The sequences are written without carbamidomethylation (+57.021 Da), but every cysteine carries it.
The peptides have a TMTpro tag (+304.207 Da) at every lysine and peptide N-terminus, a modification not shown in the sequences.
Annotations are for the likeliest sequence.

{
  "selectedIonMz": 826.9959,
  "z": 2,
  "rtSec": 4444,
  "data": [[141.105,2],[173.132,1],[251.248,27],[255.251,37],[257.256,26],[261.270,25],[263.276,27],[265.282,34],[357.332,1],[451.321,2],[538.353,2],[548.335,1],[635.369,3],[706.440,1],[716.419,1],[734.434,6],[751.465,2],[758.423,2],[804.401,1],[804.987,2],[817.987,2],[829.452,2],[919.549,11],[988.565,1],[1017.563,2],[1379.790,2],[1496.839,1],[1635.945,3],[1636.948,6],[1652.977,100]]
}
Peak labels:
y1 +K: 451.321
y2 +S: 538.353
y4 +NV: 751.465
y6 +PA: 919.549
b3 +TAA: 548.335
b4 +S: 635.369
b5 +V: 734.434
a5: 706.440
prec-H2O^2: 817.987
prec: 1652.977
First choice: TAASVPANVSK
Probability correct: 0.90
Mods: only the fixed ones
Molecular formula: C60[13C]14H127N15[15N]4O22
Calculated mass: 1651.9754 Da
Explained intensity: 39%
Bond coverage: 6 of 10
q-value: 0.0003
Measured neutral mass: 1651.977 Da
Order not shown by the fragments: T1-A3, P6-A7, N8-V9

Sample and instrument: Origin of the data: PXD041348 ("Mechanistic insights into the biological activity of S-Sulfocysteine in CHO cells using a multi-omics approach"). The material is from Cricetulus griseus. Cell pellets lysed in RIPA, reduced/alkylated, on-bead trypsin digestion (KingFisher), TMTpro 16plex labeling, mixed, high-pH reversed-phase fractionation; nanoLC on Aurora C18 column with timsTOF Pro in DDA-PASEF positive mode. Experimental condition: run type: fraction series; strain: CHO-K1 GS; material: cells; extract: tryptic peptides, high pH reversed-phase fraction; fraction: fraction 3. Proteolysis: trypsin. The experiment used timsTOF Pro as its mass spectrometer.